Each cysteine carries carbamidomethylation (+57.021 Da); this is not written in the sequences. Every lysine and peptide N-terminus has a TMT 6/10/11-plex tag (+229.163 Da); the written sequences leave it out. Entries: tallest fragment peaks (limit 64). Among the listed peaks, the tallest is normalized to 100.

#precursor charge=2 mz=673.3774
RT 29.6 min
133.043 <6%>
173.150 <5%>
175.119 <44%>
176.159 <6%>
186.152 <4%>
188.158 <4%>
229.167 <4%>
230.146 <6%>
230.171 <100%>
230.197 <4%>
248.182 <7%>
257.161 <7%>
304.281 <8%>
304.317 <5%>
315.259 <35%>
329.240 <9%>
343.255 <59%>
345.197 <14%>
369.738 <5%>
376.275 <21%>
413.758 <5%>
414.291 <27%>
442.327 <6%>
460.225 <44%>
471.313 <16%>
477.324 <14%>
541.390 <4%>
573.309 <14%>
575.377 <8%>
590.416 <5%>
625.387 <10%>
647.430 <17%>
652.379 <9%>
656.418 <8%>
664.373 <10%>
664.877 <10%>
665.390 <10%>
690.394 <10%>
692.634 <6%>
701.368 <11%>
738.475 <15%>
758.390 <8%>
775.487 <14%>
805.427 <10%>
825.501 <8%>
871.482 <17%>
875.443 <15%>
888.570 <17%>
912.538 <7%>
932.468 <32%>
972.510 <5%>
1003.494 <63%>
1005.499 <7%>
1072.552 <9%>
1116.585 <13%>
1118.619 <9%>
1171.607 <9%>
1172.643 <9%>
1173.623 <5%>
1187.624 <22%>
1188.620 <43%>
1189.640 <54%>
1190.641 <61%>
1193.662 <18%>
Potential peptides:
- IAGPGLSSCVR - 0.99
PTMs: only the fixed ones
Theoretical neutral mass: 1344.7387 Da
Precursor mass error: +1.2 ppm
Cleavages seen: 9 of 10
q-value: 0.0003
Source protein: Filamin B (Flnb, A0A0G2JXT8)
Residues: 1426-1436
Taxon: Rattus norvegicus
Measured neutral mass: 1344.740 Da
Order taken from the database: P4-G5
Marked peaks:
* 230.17 = cleaved tag
* 1003.49 = y10+
* 343.26 = b1+
* 175.12 = y1+
* 315.26 = a1+
* 932.47 = y9+
* 414.29 = b2+
* 471.31 = b3+
* 738.48 = b6+
* 875.44 = y8+
* 664.88 = prec-H2O++ M+1
* 625.39 = b5+
* 664.37 = prec-H2O++
* 1072.55 = b9+
* 825.50 = b7+
* 257.16 = y2-NH3+
* 912.54 = b8+
* 133.04 = Imm-C(cam)

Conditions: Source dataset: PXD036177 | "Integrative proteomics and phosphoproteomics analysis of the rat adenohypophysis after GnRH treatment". Organism: Rattus norvegicus. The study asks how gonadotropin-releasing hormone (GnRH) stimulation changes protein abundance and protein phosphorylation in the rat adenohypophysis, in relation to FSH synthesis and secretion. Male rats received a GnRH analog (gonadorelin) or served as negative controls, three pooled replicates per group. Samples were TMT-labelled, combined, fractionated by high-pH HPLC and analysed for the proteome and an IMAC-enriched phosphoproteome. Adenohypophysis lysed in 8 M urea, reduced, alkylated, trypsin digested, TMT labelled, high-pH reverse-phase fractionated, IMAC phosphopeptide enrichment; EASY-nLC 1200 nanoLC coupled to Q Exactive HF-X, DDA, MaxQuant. Recorded for this sample: material: adenohypophysis; multiplexed conditions: negative control and GnRH (gonadorelin) treated. Proteolysis: trypsin. Method used for fragmentation: HCD.